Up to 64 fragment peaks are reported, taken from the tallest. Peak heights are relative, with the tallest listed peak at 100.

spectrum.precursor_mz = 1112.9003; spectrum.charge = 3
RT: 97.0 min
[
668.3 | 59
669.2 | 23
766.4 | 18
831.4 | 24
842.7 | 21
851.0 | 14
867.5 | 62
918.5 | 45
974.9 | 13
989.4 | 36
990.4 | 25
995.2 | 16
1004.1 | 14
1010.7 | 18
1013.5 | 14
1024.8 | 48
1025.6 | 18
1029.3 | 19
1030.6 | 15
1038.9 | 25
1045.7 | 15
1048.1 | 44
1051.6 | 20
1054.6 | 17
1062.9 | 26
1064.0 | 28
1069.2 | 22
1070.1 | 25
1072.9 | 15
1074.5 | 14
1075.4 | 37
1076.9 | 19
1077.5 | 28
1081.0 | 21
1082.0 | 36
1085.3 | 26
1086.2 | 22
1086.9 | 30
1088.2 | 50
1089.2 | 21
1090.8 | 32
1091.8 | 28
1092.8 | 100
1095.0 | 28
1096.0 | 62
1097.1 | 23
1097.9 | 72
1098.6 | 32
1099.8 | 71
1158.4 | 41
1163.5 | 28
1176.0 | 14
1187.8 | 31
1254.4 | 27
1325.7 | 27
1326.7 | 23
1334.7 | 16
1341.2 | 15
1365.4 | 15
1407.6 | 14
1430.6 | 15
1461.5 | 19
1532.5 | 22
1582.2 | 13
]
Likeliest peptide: DSVNPGVMVLLSC(+57.02)GALSSTC(+57.02)GQLASYPLALVR picked at isotope +1 (low); DSVNPGVMVLLSC(+57.02)GALSSTC(+57.02)GQ(+0.98)LASYPLALVR (very low)
Explained peaks for the first candidate:
[
668.3 | 59 = y(6)
669.2 | 23 = unknown
766.4 | 18 = unknown
831.4 | 24 = y(7)
842.7 | 21 = unknown
851.0 | 14 = b(17)^2
867.5 | 62 = unknown
918.5 | 45 = y(8) or y(17)^2
974.9 | 13 = unknown
989.4 | 36 = y(9)
990.4 | 25 = y(9) 13C
995.2 | 16 = unknown
1004.1 | 14 = unknown
1010.7 | 18 = unknown
1013.5 | 14 = unknown
1024.8 | 48 = b(20)^2
1025.6 | 18 = unknown
1029.3 | 19 = unknown
1030.6 | 15 = unknown
1038.9 | 25 = unknown
1045.7 | 15 = unknown
1048.1 | 44 = unknown
1051.6 | 20 = unknown
1054.6 | 17 = unknown
1062.9 | 26 = y(20)^2
1064.0 | 28 = unknown
1069.2 | 22 = unknown
1070.1 | 25 = unknown
1072.9 | 15 = unknown
1074.5 | 14 = unknown
1075.4 | 37 = unknown
1076.9 | 19 = unknown
1077.5 | 28 = unknown
1081.0 | 21 = unknown
1082.0 | 36 = unknown
1085.3 | 26 = unknown
1086.2 | 22 = unknown
1086.9 | 30 = unknown
1088.2 | 50 = unknown
1089.2 | 21 = unknown
1090.8 | 32 = unknown
1091.8 | 28 = unknown
1092.8 | 100 = unknown
1095.0 | 28 = unknown
1096.0 | 62 = unknown
1097.1 | 23 = unknown
1097.9 | 72 = unknown
1098.6 | 32 = unknown
1099.8 | 71 = unknown
1158.4 | 41 = unknown
1163.5 | 28 = unknown
1176.0 | 14 = unknown
1187.8 | 31 = unknown
1254.4 | 27 = unknown
1325.7 | 27 = unknown
1326.7 | 23 = unknown
1334.7 | 16 = b(26)^2 or y(25)^2
1341.2 | 15 = unknown
1365.4 | 15 = unknown
1407.6 | 14 = unknown
1430.6 | 15 = y(13)-NH3 or b(28)-H2O^2
1461.5 | 19 = unknown
1532.5 | 22 = unknown
1582.2 | 13 = unknown
]

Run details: enzyme=trypsin. Note that fragmentation was by CID. Fragment m/z values are accurate only to about 0.5.